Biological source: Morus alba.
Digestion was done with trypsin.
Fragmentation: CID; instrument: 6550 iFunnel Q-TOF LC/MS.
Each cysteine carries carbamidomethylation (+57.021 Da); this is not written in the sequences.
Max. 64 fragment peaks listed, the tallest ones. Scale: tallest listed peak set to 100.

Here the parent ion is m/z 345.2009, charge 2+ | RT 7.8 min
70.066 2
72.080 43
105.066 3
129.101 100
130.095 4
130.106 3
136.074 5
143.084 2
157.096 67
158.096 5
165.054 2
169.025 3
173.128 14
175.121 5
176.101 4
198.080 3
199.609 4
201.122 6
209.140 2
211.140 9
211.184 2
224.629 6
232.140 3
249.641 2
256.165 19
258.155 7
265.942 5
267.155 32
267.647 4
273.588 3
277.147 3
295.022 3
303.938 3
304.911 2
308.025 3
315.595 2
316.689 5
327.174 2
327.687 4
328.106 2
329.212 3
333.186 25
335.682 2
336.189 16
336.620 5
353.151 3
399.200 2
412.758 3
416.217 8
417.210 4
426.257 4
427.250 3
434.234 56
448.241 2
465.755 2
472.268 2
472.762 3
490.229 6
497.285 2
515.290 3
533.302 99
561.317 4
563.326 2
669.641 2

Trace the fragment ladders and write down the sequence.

A neutral mass of 688.387 Da follows from the precursor at m/z 345.2009 with charge 2+.

Start at 19.018 (water plus a proton) and follow the y series from the C-terminus:
y1 175.121: +156.103 = R
y2 232.140: +57.019 = G
y3 333.186: +101.046 = T
y4 434.234: +101.048 = T
y5 533.302: +99.068 = V
Last y -> MH+ (whole peptide): 156.09 = a mass that would fit R, or G + V

The b series is read from the N-terminus and starts from a proton (1.007):
b(n) 157.096: +156.089 = a mass that would fit R, or G + V
b(n) 256.165: +99.069 = V

Combined: [gap 156.089]VTTGR. These steps give only the mass of each gap.

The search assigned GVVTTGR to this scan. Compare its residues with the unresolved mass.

Gap 156.089 -> GV (156.090)
Peptide mass: 688.387 Da (calculated).

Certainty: high
Peaks accounted for: 72.080 immonium V; 129.101 a2; 130.106 a2 iso1; 157.096 b2; 173.128 int VT-CO; 175.121 y1; 201.122 int VT; 232.140 y2; 256.165 b3; 267.155 y5^2; 316.689 y6^2; 333.186 y3; 336.189 precursor-H2O^2; 417.210 y4-NH3; 434.234 y4; 533.302 y5